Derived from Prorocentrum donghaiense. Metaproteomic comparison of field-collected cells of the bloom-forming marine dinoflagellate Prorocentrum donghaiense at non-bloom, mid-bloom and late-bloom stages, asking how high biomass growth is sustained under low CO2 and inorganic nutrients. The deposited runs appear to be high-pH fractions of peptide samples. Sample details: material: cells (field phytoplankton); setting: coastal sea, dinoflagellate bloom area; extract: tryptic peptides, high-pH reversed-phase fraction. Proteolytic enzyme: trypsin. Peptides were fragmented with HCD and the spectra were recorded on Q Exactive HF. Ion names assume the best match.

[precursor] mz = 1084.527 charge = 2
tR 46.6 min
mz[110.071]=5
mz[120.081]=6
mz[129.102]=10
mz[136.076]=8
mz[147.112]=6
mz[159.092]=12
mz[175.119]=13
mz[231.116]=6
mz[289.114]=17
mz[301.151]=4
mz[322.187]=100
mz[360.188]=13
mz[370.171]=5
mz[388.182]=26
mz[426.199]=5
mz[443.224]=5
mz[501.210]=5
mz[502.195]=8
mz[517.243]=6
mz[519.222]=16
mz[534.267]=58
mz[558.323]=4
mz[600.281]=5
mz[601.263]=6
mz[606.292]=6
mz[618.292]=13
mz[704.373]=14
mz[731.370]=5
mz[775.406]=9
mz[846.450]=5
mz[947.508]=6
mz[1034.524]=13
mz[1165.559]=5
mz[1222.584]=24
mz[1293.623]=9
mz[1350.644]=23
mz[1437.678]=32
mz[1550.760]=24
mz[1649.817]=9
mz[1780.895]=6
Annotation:
175.119: y1
322.187: y2
534.267: y4
704.373: y6
775.406: y7
846.450: y8
1034.524: y10
1165.559: y11
1222.584: y12
1293.623: y13
1350.644: y14
1437.678: y15
1550.760: y16
1649.817: y17
289.114: b3
388.182: b4
519.222: b5
618.292: b6
731.370: b7
517.243: y4-NH3
370.171: b4-H2O
501.210: b5-H2O
502.195: b5-NH3
600.281: b6-H2O
601.263: b6-NH3
360.188: a4
231.116: internal VM
301.151: internal SNV
120.081: imm F
Candidates:
1. SSNVMVLSGAGMSTAAGIPDFR 99%
PTMs: none | Formula: C91H150N26O31S2 | Explained intensity: 87% | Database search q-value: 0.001 | Neutral mass: 2167.039 Da | Order taken from the database: S1-N3, S13-T14, G17-I18, P19-D20